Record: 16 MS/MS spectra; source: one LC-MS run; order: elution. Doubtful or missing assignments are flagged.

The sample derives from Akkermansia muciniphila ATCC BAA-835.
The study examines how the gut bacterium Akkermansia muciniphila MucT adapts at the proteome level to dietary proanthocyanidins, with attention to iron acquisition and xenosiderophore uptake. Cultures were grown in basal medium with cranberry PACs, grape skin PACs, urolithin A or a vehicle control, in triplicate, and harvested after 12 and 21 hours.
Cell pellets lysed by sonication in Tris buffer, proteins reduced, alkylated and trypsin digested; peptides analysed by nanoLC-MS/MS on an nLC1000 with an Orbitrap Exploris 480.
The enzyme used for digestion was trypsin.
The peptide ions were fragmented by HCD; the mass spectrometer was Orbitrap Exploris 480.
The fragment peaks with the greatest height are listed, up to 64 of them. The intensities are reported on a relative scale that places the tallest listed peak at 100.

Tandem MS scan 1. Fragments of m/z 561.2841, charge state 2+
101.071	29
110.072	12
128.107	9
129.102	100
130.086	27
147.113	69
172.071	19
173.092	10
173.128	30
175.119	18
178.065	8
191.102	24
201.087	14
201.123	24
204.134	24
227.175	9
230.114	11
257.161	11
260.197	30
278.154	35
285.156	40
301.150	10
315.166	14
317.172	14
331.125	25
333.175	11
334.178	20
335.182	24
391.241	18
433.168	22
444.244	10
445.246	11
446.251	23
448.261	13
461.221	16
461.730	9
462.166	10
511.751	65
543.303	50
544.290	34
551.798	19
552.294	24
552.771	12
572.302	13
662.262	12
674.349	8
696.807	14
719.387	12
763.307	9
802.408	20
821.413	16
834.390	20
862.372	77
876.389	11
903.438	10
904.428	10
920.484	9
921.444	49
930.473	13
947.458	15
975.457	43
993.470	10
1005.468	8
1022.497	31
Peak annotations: 129.102: y_1-H2O, 862.372: b_7, 147.113: y_1, 511.751: y_8++, 921.444: y_7, 975.457: b_8, 1022.497: y_8, 173.128: a_2, 260.197: y_2, 130.086: y_1-NH3, 201.123: b_2, 461.221: y_7++, 947.458: a_8, 552.771: parent-NH3++, 719.387: y_5, 903.438: y_7-H2O, 1005.468: y_8-NH3
First choice: VTSDRC[Propionamide]ELK 70%

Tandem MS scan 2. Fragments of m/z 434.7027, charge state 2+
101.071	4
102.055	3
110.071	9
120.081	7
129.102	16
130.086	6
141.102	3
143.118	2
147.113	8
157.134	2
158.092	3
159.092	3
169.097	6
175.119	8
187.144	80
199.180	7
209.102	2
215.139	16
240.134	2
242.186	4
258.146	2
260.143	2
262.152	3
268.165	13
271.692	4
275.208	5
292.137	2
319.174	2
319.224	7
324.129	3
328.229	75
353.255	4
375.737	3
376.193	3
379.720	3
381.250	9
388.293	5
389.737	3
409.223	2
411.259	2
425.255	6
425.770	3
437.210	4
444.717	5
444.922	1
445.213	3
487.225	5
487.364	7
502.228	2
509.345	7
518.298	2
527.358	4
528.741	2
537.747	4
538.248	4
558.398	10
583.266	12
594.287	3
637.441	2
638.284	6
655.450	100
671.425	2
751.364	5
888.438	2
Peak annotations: 583.266: y_4, 175.119: y_1, 120.081: immonium F, 102.055: a_1, 262.152: y_2, 158.092: y_1-NH3, 292.137: y_4++, 258.146: a_3
First choice: EGVFC[Propionamide]SR 30%

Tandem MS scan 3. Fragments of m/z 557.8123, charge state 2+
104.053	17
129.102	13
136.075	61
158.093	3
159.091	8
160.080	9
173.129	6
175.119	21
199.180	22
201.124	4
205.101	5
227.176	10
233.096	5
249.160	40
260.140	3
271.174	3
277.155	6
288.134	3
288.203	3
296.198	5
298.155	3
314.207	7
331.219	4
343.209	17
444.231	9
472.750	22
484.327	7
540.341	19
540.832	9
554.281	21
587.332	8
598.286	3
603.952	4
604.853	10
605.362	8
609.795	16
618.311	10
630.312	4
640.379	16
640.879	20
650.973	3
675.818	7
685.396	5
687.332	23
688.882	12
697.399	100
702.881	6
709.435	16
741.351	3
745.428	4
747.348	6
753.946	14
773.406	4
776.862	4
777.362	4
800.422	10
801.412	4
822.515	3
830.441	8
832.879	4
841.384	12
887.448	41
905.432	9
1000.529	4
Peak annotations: 887.448: y_8, 687.332: y_6, 199.180: a_2, 175.119: y_1, 800.422: y_7, 227.176: b_2, 444.231: y_8++, 314.207: b_3, 296.198: b_3-H2O, 1000.529: y_9, 630.312: y_5, 158.093: y_1-NH3
First choice: LLSLGNGFHR as its M+1 isotope 99%
Theoretical neutral mass: 1112.6091 Da
Protein: ATP-dependent nuclease subunit B-like protein (Amuc_1562, B2ULJ6)
Species: Akkermansia muciniphila

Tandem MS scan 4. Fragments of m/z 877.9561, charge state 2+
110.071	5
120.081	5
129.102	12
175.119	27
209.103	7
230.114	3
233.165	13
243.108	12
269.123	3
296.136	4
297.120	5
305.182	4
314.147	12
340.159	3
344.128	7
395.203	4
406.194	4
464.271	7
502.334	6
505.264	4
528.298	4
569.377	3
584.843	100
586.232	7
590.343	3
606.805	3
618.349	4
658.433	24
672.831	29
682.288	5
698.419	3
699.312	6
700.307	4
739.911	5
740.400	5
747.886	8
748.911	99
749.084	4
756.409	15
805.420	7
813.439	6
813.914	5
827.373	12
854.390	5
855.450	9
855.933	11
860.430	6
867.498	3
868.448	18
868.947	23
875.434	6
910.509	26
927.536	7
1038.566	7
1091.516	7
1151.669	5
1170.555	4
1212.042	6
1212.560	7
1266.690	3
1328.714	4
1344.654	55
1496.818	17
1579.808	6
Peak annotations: 584.843: y_10++, 175.119: y_1, 910.509: y_8-NH3, 658.433: y_5, 868.947: parent-NH3++, 868.448: parent-H2O++, 756.409: y_13++, 827.373: b_8, 243.108: b_3, 747.886: y_13-NH3++, 927.536: y_8, 1038.566: y_9-NH3, 464.271: y_8++, 586.232: b_6, 344.128: internal PMD, 502.334: y_4, 699.312: b_7, 1579.808: b_15, 682.288: b_7-NH3, 1151.669: y_10-NH3, 528.298: y_9++, 269.123: internal GNP, 340.159: b_4, 1266.690: y_11-NH3
First choice: AGNPMDLQPGDRLTLR as its M+1 isotope 99%
Theoretical neutral mass: 1752.8941 Da
Protein: Peptidase S11 D-alanyl-D-alanine carboxypeptidase 1 (Amuc_1480, B2UL29)
Species: Akkermansia muciniphila

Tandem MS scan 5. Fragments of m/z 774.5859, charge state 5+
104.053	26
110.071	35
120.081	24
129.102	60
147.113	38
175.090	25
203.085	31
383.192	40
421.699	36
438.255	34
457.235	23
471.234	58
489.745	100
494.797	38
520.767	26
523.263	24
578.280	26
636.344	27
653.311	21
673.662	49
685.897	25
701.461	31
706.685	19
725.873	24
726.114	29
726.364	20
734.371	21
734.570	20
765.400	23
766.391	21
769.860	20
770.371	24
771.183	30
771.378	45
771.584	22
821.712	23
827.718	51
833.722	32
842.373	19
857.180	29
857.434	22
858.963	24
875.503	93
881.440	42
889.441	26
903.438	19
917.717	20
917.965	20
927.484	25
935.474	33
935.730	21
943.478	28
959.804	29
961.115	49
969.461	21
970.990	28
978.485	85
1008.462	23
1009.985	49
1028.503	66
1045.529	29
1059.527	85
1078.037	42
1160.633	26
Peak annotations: 875.503: y_7, 129.102: y_1-H2O, 961.115: b_27+++, 771.378: parent-NH3^5 isotope, 383.192: internal PLGD, 494.797: y_8++, 147.113: y_1, 110.071: immonium H, 438.255: y_7++, 833.722: b_23+++, 701.461: y_6, 203.085: b_2, 771.183: parent-NH3^5, 104.053: immonium M, 1160.633: y_10, 927.484: y_17++, 175.090: a_2, 685.897: y_12++, 858.963: y_16++, 1008.462: b_18++, 771.584: parent-NH3^5 2nd isotope, 969.461: b_9, 653.311: b_6, 769.860: b_14++, 842.373: b_15-H2O++
First choice: MALEHAGMKPEDIDYVNTHGTSTPLGDIC[Propionamide]EIKAIK 40%

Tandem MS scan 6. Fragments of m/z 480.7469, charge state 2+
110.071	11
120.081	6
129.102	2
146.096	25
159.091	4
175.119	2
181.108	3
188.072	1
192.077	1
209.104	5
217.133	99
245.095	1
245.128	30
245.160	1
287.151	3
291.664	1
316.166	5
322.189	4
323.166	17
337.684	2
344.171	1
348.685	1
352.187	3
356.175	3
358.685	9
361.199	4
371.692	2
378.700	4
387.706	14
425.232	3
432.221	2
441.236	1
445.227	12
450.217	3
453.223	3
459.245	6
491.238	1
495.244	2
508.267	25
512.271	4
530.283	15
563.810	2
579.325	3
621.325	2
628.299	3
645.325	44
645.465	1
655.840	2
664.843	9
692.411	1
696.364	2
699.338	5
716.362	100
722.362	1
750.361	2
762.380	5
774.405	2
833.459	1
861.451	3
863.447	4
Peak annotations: 716.362: y_5, 217.133: a_2, 645.325: y_4, 245.128: b_2, 508.267: y_3, 323.166: y_4++, 110.071: immonium H, 358.685: y_5++, 120.081: immonium F, 699.338: y_5-NH3, 209.104: internal AH, 316.166: b_3, 361.199: y_2, 159.091: immonium W, 378.700: b_6++, 512.271: internal AHFR, 453.223: b_4, 628.299: y_4-NH3, 425.232: a_4, 181.108: internal AH-CO, 432.221: y_6++, 491.238: y_3-NH3, 441.236: internal HFR, 344.171: y_2-NH3
First choice: [Delta:H(2)C(2)]-AFAHFRW 80%

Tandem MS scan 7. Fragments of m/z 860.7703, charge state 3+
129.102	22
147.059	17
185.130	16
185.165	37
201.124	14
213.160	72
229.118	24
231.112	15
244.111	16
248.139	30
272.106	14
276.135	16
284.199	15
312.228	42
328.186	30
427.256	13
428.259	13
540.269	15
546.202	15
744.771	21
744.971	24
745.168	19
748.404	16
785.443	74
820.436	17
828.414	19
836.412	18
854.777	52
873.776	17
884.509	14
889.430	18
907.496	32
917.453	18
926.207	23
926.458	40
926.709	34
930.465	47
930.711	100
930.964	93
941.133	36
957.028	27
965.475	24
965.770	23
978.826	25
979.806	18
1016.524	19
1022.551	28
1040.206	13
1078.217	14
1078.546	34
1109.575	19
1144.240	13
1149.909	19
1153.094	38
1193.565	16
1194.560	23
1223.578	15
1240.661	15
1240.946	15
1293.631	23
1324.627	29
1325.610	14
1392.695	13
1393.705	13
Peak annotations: 785.443: y_7, 854.777: parent-H2O+++, 1153.094: y_21++, 907.496: y_17++, 248.139: a_2, 1022.551: y_19++, 957.028: y_18++, 129.102: y_1-H2O, 1109.575: y_20++, 889.430: b_16-H2O++, 276.135: b_2, 284.199: internal VAL, 540.269: internal PIEEA, 884.509: y_8, 428.259: internal LRGT
First choice: QFSC[Propionamide]MVALRGTQMTAVPIEEAVK 40%

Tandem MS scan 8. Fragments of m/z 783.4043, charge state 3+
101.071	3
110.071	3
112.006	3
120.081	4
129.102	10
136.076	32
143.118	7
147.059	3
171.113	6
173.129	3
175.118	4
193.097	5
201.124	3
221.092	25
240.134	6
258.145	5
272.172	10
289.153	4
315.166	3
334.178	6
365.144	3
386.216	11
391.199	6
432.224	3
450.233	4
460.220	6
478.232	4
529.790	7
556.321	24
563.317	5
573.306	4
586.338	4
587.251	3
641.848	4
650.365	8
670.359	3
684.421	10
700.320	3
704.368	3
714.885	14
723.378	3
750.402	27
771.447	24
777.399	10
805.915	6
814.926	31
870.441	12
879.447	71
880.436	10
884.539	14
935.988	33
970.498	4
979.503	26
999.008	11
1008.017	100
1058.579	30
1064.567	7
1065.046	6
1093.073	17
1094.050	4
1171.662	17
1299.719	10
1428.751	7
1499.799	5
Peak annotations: 1008.017: y_18++, 879.447: y_15++, 935.988: y_16++, 136.076: immonium Y, 814.926: y_14++, 1058.579: y_9, 750.402: y_13++, 979.503: y_17++, 221.092: b_2, 771.447: y_7, 556.321: y_5, 1171.662: y_10, 1093.073: y_20++, 884.539: y_8, 714.885: y_12++, 870.441: y_15-H2O++, 386.216: y_3, 999.008: y_18-H2O++, 272.172: y_2, 684.421: y_6, 777.399: parent-H2O+++, 1299.719: y_11, 650.365: y_11++, 143.118: internal GI-CO, 1064.567: y_19++, 1428.751: y_12, 529.790: y_9++, 171.113: internal GI, 391.199: b_4, 240.134: internal IGS-H2O, 334.178: b_3, 460.220: b_5-H2O, 805.915: y_14-H2O++, 1499.799: y_13, 258.145: internal IGS, 193.097: a_2, 450.233: a_5, 970.498: y_17-H2O++, 478.232: b_5, 641.848: y_11-NH3++, 586.338: y_10++, 573.306: b_6-H2O, 175.118: y_1, 173.129: internal SI-CO, 201.124: internal SI, 101.071: immonium Q, 315.166: internal GIGS
First choice: YGIGSIEEAEQLC[Propionamide]LSKGINPR 90%
Theoretical neutral mass: 2347.1842 Da
Protein: GGGtGRT protein (Amuc_1903, B2UNK1)
Species: Akkermansia muciniphila

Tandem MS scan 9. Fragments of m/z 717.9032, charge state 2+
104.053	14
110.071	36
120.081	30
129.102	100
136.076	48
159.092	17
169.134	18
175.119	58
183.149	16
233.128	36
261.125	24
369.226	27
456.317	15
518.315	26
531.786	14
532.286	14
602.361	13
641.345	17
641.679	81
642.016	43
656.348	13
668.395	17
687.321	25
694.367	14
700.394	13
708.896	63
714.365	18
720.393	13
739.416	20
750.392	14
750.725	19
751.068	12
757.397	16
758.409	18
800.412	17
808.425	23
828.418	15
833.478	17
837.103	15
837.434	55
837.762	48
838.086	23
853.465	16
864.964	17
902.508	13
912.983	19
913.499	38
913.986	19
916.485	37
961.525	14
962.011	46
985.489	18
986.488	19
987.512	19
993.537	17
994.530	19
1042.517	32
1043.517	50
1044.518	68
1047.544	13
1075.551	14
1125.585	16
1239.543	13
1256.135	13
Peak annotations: 708.896: parent-NH3++, 175.119: y_1, 916.485: b_8, 120.081: immonium F, 518.315: y_4, 532.286: b_4, 104.053: immonium M, 1047.544: b_9, 902.508: y_8
First choice: RVFELVGDMVLR as its M+1 isotope 45%

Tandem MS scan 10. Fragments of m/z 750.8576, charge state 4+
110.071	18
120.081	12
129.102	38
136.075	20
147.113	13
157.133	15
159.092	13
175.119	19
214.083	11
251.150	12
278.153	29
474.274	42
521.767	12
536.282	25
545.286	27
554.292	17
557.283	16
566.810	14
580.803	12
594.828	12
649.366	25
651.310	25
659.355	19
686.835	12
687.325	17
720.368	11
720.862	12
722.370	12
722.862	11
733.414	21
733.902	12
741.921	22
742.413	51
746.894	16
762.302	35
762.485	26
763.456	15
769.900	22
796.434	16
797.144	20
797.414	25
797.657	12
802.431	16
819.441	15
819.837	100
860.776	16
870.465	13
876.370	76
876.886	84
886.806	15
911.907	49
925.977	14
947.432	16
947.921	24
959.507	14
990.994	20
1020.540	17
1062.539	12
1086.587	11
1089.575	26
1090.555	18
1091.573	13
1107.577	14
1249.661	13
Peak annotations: 819.837: y_16++, 876.370: y_17++, 911.907: y_18++, 474.274: y_4, 129.102: y_1-H2O, 278.153: y_2, 545.286: b_11-H2O++, 1089.575: b_11-H2O, 536.282: b_5, 649.366: b_6, 659.355: y_6, 1090.555: b_11-NH3, 110.071: immonium H, 554.292: b_11++, 1020.540: b_10, 947.432: y_19++, 1107.577: b_11, 959.507: y_9, 1249.661: b_13, 147.113: y_1, 521.767: y_10++, 251.150: internal IH, 580.803: b_12-H2O++
First choice: DGIIHLINSGSAALDGCM[Oxidation]ACT[Dehydrated]GKDGQPVMK 30%

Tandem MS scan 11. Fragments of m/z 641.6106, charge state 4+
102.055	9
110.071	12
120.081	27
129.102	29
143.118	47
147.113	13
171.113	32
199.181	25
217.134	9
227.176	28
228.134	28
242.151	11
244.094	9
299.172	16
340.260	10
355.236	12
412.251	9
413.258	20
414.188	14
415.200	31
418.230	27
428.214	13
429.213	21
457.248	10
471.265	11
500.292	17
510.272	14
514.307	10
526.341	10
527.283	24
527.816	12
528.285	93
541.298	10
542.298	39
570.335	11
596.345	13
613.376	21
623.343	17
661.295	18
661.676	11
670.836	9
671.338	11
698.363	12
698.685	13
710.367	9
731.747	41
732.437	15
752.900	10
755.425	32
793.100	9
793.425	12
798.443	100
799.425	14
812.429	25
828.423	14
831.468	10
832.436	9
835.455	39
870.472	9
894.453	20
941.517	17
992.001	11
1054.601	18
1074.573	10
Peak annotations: none made
First choice: not identified

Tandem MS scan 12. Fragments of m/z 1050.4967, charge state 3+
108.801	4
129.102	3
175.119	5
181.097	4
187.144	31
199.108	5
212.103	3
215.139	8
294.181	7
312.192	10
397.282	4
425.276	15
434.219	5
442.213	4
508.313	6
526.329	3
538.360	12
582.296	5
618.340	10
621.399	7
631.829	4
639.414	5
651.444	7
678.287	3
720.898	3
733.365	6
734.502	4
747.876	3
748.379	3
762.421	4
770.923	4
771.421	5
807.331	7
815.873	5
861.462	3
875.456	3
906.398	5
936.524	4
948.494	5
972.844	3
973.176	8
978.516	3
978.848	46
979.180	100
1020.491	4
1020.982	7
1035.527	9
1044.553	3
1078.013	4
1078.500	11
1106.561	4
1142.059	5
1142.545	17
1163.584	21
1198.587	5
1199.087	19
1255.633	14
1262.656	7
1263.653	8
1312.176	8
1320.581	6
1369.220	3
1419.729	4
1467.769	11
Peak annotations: 807.331: y_6, 1320.581: y_11, 815.873: y_14++, 906.398: y_7, 175.119: y_1, 129.102: a_2, 678.287: y_5
First choice: VGPGM[Oxidation]PVEITGFSETPNVGDELVEMENER as its M+1 isotope 45%; or VGPGMP[Oxidation]VEITGFSETPNVGDELVEMENER as its M+1 isotope 5%; or VGP[Oxidation]GMPVEITGFSETPNVGDELVEMENER as its M+1 isotope 5%
Same sequence; the site is what is uncertain.

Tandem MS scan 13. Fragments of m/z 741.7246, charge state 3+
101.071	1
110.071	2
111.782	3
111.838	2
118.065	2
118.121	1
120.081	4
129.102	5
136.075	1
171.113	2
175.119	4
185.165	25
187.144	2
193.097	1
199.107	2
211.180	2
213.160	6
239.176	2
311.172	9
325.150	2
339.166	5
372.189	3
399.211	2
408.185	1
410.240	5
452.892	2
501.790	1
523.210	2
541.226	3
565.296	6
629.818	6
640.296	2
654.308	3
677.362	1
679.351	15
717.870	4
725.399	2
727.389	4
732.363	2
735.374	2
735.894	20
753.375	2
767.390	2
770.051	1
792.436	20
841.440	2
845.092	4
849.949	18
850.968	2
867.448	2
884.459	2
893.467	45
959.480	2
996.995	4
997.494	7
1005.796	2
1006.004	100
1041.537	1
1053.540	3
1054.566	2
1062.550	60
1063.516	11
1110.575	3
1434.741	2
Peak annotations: 1006.004: y_19++, 1062.550: y_20++, 893.467: y_16++, 185.165: a_2, 735.894: y_13++, 792.436: y_14++, 849.949: y_15++, 679.351: y_12++, 997.494: y_19-NH3++, 213.160: b_2, 629.818: y_11++, 565.296: y_10++, 339.166: internal LN[Ammonia-loss]GA, 175.119: y_1, 996.995: y_19-H2O++, 120.081: immonium F, 1053.540: y_20-H2O++, 884.459: y_16-H2O++, 640.296: b_7, 110.071: immonium H, 841.440: y_15-NH3++, 753.375: b_8, 399.211: y_3, 171.113: internal IG, 735.374: b_8-H2O
First choice: VLN[Ammonia-loss]GASDLLVEAFGEIGRHSR 70%

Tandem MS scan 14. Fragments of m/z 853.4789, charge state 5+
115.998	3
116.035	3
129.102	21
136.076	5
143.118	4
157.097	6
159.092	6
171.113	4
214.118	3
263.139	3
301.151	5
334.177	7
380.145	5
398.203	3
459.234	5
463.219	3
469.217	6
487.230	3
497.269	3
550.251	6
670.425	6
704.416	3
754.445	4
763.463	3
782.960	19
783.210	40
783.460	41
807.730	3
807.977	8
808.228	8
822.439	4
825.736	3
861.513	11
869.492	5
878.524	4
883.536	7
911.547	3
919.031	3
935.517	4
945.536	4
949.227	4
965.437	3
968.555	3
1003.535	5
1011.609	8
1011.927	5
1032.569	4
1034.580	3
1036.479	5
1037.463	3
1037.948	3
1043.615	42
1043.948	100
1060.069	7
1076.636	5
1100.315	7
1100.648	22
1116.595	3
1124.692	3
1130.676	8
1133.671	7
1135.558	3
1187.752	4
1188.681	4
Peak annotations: 1043.948: y_29+++ isotope, 1043.615: y_29+++, 1100.648: y_31+++ isotope, 129.102: a_2, 1130.676: y_21++, 1100.315: y_31+++, 883.536: y_8, 334.177: internal YVA, 157.097: b_2, 159.092: immonium W, 670.425: y_6, 469.217: b_5-H2O, 301.151: b_4, 380.145: internal SEY, 136.076: immonium Y, 869.492: y_16++, 1036.479: b_10, 459.234: a_5, 1076.636: y_30+++, 949.227: y_26+++, 214.118: b_3, 1135.558: b_11, 497.269: internal PSVNV, 965.437: b_9, 463.219: internal EYVA, 919.031: y_17++, 487.230: b_5, 398.203: internal PSVN
First choice: GVGSWSEYVAVPSVNVMKLPVKVVPVQAAM[Oxidation]LKVNPLTALR 35%

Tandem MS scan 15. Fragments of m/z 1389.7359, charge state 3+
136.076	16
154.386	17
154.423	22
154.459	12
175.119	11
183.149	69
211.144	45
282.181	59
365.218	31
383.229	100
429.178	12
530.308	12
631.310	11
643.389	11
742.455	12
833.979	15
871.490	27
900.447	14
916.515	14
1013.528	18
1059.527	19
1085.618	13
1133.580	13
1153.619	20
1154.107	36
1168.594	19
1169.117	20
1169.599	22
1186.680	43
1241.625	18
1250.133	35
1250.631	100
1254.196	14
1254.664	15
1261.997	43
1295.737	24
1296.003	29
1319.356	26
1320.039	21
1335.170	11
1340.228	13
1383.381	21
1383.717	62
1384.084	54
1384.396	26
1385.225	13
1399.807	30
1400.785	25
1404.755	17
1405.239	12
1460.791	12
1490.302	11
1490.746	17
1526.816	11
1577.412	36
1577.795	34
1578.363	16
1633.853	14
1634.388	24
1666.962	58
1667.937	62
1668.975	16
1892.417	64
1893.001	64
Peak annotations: 1250.631: b_22++ isotope, 383.229: b_4, 183.149: a_2, 1383.717: b_25++, 1667.937: y_16, 282.181: b_3, 211.144: b_2, 1186.680: y_11, 1250.133: b_22++, 365.218: b_4-H2O, 871.490: y_8, 1319.356: y_36+++, 1400.785: y_13, 1383.381: parent-H2O+++, 1168.594: b_21++, 1013.528: b_9, 1241.625: b_22-NH3++, 1490.746: b_27++, 1404.755: y_26++, 136.076: immonium Y, 900.447: b_8, 1254.196: y_23++, 1633.853: y_30++, 1340.228: y_25++, 1085.618: y_10, 742.455: y_7, 530.308: y_5, 1526.816: y_28++, 175.119: y_1, 631.310: internal PEQYI, 643.389: y_6
First choice: PIATPEQYITMLETAKKEGYAYPAVN[Deamidated]VTTIEVINGALR as its M+1 isotope 75%; or PIATPEQYITMLETAKKEGYAYPAVNVTTIEVINGALR as its M+2 isotope 15%
The extra dalton could be deamidation or an isotope peak.
Protein: Fructose-bisphosphate aldolase (Amuc_0721, B2UQ23)
Species: Akkermansia muciniphila

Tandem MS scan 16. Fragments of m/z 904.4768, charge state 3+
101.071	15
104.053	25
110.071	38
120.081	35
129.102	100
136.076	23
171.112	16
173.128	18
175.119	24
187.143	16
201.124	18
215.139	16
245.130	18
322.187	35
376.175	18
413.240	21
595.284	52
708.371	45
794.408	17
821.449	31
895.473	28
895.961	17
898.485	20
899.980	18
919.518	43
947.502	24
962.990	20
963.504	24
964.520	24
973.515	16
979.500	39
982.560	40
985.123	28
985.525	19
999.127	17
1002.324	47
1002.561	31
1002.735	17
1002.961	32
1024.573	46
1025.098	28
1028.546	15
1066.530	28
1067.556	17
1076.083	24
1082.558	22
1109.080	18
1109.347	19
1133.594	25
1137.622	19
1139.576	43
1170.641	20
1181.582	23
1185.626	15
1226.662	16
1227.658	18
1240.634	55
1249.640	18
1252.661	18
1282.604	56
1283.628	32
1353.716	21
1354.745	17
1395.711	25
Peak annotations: 1240.634: y_11, 595.284: y_5, 708.371: y_6, 1139.576: y_10, 982.560: b_9, 322.187: y_2, 120.081: immonium F, 821.449: y_7, 104.053: immonium M, 175.119: y_1, 1082.558: y_9, 1353.716: y_12, 898.485: parent-NH3+++, 1137.622: b_21++, 1227.658: b_11 isotope, 1226.662: b_11, 1185.626: y_21++
First choice: LLNKPTDLSPFMITGNFLLGTDFR as its M+1 isotope 60%; or LLN[Deamidated]KPTDLSPFMITGNFLLGTDFR 30%
The extra dalton could be deamidation or an isotope peak.
Protein: AsmA-like C-terminal domain-containing protein (Amuc_1639, B2UM15)
Species: Akkermansia muciniphila